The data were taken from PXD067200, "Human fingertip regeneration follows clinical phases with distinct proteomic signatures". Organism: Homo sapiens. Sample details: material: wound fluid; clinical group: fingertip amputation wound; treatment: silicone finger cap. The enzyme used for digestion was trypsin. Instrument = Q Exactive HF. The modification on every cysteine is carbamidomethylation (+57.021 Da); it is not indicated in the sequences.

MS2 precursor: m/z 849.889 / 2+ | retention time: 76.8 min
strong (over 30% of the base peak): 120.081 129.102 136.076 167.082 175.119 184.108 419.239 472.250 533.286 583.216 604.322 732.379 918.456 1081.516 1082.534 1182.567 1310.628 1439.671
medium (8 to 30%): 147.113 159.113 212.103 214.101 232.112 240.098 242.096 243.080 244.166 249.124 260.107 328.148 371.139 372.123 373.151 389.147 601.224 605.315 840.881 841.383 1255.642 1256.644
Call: QMEQTYWQANPFR
Est. probability: 99%
Calculated mass: 1697.7620 Da
Intensity explained: 64%
Backbone bonds with an ion: 10 of 12
Source protein: Cartilage oligomeric matrix protein (COMP, P49747)
Protein's organism: Homo sapiens
Neutral mass: 1697.763 Da
Marked peaks:
y1	175.119
y3	419.239
y4	533.286
y5	604.322
y6	732.379
y7	918.456
y8	1081.516
y9	1182.567
y10	1310.628
y11	1439.671
b2	260.107
b3	389.147
b2-H2O	242.096
b2-NH3	243.080
b3-H2O	371.139
b3-NH3	372.123
b5-NH3	601.224
a2	232.112
parent-H2O^2+	840.881
parent-NH3^2+	841.383
internal-NP-CO	184.108
internal-NP	212.103
imm(F)	120.081
imm(Y)	136.076